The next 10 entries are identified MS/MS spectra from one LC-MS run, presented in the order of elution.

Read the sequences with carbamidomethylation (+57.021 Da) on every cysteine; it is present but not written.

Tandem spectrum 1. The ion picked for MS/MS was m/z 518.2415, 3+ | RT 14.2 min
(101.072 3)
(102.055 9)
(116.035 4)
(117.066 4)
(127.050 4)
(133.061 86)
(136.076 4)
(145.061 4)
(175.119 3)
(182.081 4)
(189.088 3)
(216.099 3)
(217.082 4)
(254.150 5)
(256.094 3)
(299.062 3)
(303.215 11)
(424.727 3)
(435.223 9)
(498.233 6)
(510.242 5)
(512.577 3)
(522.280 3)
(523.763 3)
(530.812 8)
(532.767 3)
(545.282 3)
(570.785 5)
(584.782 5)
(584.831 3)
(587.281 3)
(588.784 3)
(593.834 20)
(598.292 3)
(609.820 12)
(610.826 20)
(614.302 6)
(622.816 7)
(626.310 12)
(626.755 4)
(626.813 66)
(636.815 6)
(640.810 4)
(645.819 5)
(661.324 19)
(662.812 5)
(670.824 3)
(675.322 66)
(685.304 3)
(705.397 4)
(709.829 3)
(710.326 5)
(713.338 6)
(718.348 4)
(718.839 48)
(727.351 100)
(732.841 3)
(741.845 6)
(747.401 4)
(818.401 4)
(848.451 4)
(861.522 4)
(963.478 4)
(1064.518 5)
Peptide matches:
1. GSESQTDTSELDKR, good, 90%
Bonds covered: 7 of 13
Fragment assignments: 101.072 is Imm-Q, 102.055 is Imm-E, 117.066 is a2, 127.050 is b2-H2O, 145.061 is b2, 175.119 is y1, 256.094 is b3-H2O, 303.215 is y2, 424.727 is y7^2, 523.763 is y9-H2O^2, 532.767 is y9^2, 747.401 is y6, 848.451 is y7, 963.478 is y8, 1064.518 is y9

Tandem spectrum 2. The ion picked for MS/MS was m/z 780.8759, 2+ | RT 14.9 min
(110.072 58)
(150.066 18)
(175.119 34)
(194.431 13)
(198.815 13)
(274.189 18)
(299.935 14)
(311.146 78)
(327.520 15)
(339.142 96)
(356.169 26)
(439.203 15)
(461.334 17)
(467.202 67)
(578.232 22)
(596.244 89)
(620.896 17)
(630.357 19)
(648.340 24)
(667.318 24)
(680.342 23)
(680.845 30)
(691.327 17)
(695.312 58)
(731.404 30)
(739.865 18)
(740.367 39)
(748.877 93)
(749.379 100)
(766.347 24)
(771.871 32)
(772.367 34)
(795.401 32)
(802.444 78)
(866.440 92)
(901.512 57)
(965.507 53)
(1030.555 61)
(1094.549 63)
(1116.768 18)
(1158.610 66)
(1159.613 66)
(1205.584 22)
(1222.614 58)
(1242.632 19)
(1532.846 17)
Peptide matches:
1. GSGHQEVATTM(+15.99)ATVR, firm, 99%
Bonds covered: 8 of 14
Fragment assignments: 110.072 is Imm-H, 175.119 is y1, 274.189 is y2, 311.146 is a4, 339.142 is b4, 439.203 is a5, 467.202 is b5, 578.232 is b6-H2O, 596.244 is b6, 630.357 is y6-CH4SO, 648.340 is y12-CH4SO^2, 667.318 is a7, 680.342 is y12^2, 680.845 is y12^2 13C, 695.312 is b7, 731.404 is y7-CH4SO, 748.877 is parent-CH4SO^2, 749.379 is parent-CH4SO^2 13C, 766.347 is b8, 771.871 is parent-H2O^2, 772.367 is parent-NH3^2, 795.401 is y7, 802.444 is y8-CH4SO, 866.440 is y8, 901.512 is y9-CH4SO, 965.507 is y9, 1030.555 is y10-CH4SO, 1094.549 is y10, 1158.610 is y11-CH4SO, 1159.613 is y11-CH4SO 13C, 1205.584 is y11-NH3, 1222.614 is y11

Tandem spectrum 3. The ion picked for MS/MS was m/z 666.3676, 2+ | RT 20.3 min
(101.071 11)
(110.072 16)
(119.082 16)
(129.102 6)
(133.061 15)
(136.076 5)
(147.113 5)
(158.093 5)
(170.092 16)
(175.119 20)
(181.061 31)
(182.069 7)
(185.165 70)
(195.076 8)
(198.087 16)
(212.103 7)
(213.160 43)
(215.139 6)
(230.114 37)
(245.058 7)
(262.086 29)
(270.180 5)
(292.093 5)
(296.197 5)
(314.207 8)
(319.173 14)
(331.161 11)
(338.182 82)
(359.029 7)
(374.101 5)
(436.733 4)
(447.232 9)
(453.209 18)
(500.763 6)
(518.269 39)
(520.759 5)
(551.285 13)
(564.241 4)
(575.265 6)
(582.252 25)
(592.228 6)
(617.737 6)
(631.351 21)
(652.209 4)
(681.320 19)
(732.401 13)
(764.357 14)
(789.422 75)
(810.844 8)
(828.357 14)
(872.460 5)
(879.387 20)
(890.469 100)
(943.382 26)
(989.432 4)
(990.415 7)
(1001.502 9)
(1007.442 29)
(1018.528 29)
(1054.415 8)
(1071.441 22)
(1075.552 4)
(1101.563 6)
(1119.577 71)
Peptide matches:
1. VITQTGTIAQSGR, firm, 99%
Bonds covered: 10 of 12
Fragment assignments: 101.071 is Imm-Q, 158.093 is y1-NH3, 175.119 is y1, 185.165 is a2, 212.103 is internal TQ-H2O, 213.160 is b2, 215.139 is internal IT, 230.114 is internal TQ, 296.197 is b3-H2O, 314.207 is b3, 319.173 is y3, 331.161 is internal TQT, 436.733 is y9-H2O^2, 447.232 is y4, 500.763 is y10-H2O^2, 518.269 is y5, 551.285 is y11-H2O^2, 631.351 is y6, 732.401 is y7, 789.422 is y8, 872.460 is y9-H2O, 890.469 is y9, 1001.502 is y10-NH3, 1018.528 is y10, 1101.563 is y11-H2O, 1119.577 is y11
Another precursor seems to contribute: NM(+15.99)QDM(+15.99)VEDYR/2 at m/z 666.77, with 262.086 is b2, 338.182 is y2, 453.209 is y3, 582.252 is y4, 652.209 is b5, 681.320 is y5, 828.357 is y6, 943.382 is y7, 1071.441 is y8

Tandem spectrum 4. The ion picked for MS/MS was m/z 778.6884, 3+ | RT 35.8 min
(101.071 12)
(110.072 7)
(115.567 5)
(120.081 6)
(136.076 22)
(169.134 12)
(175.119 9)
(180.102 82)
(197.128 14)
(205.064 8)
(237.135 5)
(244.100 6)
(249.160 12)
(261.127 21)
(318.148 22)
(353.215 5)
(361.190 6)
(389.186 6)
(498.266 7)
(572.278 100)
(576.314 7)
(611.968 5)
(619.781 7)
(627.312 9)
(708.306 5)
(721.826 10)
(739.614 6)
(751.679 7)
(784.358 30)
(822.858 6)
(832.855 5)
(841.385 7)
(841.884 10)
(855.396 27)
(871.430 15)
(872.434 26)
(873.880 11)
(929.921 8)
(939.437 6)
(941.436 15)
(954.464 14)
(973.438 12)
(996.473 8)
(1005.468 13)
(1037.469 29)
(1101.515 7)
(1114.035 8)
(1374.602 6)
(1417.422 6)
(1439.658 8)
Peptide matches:
1. IM(+15.99)GASITSDGFHM(+15.99)VAPDPNGER, firm, 99%
Bonds covered: 12 of 21
Fragment assignments: 110.072 is Imm-H, 120.081 is Imm-F, 175.119 is y1, 197.128 is b2-CH4SO, 205.064 is internal M(+15.99)G, 261.127 is b2, 318.148 is b3, 361.190 is a4, 389.186 is b4, 572.278 is y5, 619.781 is y11^2, 721.826 is y13^2, 784.358 is y7, 822.858 is y15^2, 855.396 is y8, 929.921 is y17^2, 941.436 is y18-CH4SO^2, 954.464 is y9, 973.438 is y18^2, 1005.468 is y20-CH4SO^2, 1037.469 is y20^2

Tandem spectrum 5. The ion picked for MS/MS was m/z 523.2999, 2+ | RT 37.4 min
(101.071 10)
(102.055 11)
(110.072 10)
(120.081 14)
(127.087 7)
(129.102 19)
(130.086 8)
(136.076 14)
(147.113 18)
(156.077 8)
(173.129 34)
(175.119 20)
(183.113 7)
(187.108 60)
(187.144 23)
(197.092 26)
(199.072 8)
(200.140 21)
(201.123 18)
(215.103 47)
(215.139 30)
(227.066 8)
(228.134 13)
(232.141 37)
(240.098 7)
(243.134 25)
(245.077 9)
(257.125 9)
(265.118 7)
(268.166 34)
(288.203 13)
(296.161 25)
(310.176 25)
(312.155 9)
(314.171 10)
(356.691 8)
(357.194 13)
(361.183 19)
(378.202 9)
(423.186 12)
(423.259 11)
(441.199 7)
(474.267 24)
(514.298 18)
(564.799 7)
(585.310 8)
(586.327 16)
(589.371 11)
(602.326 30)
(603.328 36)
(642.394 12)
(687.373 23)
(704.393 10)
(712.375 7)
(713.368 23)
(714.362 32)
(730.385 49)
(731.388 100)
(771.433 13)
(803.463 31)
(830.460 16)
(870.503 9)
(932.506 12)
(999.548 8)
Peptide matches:
1. IEVDTVTLR, firm, 99%
Bonds covered: 6 of 8
Fragment assignments: 102.055 is Imm-E, 175.119 is y1, 215.139 is a2, 243.134 is b2, 288.203 is y2, 514.298 is parent-H2O^2, 589.371 is y5, 687.373 is y6-NH3, 704.393 is y6, 803.463 is y7, 932.506 is y8
Another precursor seems to contribute: DVNIEEVEKPELR/3 at m/z 523.94, with 215.103 is b2, 642.394 is y5, 771.433 is y6, 870.503 is y7, 999.548 is y8

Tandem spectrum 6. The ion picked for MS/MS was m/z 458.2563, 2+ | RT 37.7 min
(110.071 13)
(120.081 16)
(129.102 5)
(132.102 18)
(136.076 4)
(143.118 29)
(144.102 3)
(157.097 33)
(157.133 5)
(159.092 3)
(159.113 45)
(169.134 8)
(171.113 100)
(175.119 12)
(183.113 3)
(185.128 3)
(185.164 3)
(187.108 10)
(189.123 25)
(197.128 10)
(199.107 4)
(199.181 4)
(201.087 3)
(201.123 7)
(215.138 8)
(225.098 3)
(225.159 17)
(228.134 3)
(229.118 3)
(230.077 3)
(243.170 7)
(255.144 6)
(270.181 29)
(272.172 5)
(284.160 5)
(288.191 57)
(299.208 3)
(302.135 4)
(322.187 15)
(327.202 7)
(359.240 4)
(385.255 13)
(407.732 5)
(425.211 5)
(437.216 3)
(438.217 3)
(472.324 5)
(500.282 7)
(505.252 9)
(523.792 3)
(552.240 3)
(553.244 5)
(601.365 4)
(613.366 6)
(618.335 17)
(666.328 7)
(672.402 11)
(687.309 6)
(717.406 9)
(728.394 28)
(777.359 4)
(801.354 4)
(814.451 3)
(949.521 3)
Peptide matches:
1. SVDLDLPR picked at isotope +1, good, 85%
2. TPVLGSWR, speculative, 10%
More than one peptide fits the precursor and some of the fragments.
Bonds covered: 6 of 7
Fragment assignments, taking the likeliest candidate: 159.113 is a2, 175.119 is y1, 187.108 is b2, 255.144 is y2-NH3, 272.172 is y2, 302.135 is b3, 385.255 is y3, 500.282 is y4, 613.366 is y5, 728.394 is y6

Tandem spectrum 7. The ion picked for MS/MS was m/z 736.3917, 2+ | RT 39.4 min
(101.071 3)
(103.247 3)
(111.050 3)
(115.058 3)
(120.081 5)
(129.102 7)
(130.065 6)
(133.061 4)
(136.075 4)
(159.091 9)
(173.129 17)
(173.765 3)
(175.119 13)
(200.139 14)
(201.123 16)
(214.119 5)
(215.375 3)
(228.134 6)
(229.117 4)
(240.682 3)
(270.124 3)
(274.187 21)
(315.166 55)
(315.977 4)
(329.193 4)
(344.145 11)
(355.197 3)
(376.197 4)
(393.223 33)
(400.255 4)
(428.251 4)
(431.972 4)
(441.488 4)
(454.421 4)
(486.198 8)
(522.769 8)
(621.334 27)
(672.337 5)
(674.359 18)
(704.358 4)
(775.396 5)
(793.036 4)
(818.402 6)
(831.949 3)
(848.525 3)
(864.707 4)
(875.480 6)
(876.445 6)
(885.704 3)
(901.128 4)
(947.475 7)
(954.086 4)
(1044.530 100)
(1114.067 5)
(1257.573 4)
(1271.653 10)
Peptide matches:
1. TVNLPATATVDDVR, firm, 99%
Bonds covered: 9 of 13
Fragment assignments: 173.129 is a2, 175.119 is y1, 200.139 is internal NL-CO, 201.123 is b2, 214.119 is internal VN, 228.134 is internal NL, 274.187 is y2, 315.166 is b3, 400.255 is a4, 428.251 is b4, 522.769 is y10^2, 704.358 is y6, 775.396 is y7, 876.445 is y8, 947.475 is y9, 1044.530 is y10, 1271.653 is y12

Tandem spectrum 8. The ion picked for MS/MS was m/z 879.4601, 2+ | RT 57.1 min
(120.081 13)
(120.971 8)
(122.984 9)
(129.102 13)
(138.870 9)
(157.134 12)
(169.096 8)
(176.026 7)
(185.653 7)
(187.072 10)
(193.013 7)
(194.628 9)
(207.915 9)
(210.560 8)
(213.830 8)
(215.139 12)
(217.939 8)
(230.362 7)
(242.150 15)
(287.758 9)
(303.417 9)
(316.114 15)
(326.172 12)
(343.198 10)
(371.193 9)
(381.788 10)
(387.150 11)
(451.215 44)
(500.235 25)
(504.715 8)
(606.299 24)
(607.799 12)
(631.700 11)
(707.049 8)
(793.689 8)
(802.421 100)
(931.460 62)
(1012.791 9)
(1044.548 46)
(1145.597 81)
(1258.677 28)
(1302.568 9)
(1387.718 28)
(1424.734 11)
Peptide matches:
1. LAGEEITLEPVSTGWR, firm, 99%
Bonds covered: 8 of 15
Fragment assignments: 157.134 is a2, 187.072 is internal GE, 215.139 is internal IT, 242.150 is b3, 316.114 is internal GEE, 326.172 is internal EPV, 343.198 is a4, 371.193 is b4, 387.150 is internal AGEE, 500.235 is b5, 606.299 is y5, 802.421 is y7, 931.460 is y8, 1044.548 is y9, 1145.597 is y10, 1258.677 is y11, 1387.718 is y12

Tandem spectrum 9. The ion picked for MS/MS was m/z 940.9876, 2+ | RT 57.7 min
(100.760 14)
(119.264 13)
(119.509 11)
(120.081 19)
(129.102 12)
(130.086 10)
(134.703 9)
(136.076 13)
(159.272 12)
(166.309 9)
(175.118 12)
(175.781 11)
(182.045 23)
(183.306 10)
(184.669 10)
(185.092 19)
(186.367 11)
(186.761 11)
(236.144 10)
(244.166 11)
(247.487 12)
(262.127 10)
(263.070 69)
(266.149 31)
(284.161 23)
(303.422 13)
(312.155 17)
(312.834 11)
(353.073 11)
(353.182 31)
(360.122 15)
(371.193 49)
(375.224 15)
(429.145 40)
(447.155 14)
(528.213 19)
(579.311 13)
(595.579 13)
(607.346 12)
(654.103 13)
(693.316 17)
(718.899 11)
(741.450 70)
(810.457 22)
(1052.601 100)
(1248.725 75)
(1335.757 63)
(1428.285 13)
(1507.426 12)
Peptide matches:
1. DM(+15.99)PSVSPVPVDPVAVVEK, good, 90%
Bonds covered: 8 of 17
Fragment assignments: 129.102 is y1-H2O, 130.086 is y1-NH3, 185.092 is internal PS, 263.070 is b2, 266.149 is internal PSV-H2O, 284.161 is internal PSV, 312.155 is internal PVD, 360.122 is b3, 371.193 is internal PSVS, 375.224 is y3, 429.145 is b4-H2O, 447.155 is b4, 528.213 is b5-H2O, 579.311 is internal PVDPVA, 741.450 is y7, 1052.601 is y10, 1248.725 is y12, 1335.757 is y13

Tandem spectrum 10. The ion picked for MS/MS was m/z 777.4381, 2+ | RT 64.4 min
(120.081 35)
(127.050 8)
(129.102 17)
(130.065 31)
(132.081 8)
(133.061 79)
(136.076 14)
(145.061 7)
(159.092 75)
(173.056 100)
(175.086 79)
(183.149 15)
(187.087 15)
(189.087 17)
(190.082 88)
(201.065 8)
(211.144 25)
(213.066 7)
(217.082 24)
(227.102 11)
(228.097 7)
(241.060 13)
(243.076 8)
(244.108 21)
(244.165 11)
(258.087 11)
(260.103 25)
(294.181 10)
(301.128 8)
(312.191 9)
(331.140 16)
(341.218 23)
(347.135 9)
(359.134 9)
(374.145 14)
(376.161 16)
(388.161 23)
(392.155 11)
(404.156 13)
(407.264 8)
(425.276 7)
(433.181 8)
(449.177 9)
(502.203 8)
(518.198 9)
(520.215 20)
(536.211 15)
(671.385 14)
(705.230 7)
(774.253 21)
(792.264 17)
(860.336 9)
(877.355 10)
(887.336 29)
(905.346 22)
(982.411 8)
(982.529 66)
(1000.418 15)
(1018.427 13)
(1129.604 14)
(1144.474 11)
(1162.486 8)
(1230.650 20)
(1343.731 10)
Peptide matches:
1. LPITFPVDLGQTPR, good, 90%
Bonds covered: 5 of 13
Fragment assignments: 120.081 is Imm-F, 183.149 is a2, 211.144 is b2, 407.264 is b4-H2O, 425.276 is b4, 671.385 is y6, 982.529 is y9, 1129.604 is y10, 1230.650 is y11, 1343.731 is y12

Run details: Organisms in this study: Homo sapiens and Mycobacterium tuberculosis H37Rv. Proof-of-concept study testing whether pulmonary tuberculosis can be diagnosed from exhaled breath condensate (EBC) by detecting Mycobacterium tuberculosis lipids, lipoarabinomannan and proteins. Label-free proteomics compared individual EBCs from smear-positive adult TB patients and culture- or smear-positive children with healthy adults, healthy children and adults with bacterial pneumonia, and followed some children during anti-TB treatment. EBC lyophilised; 35 µg protein in 5% SDS, TCEP/chloroacetamide, S-Trap trypsin digestion; nanoLC C18 50 cm, 60 min gradient, Q Exactive HF-X DDA top12 HCD; Mascot search against human and M. tuberculosis H37Rv. Proteolysis was carried out with trypsin. Acquisition was done on Q Exactive HF-X.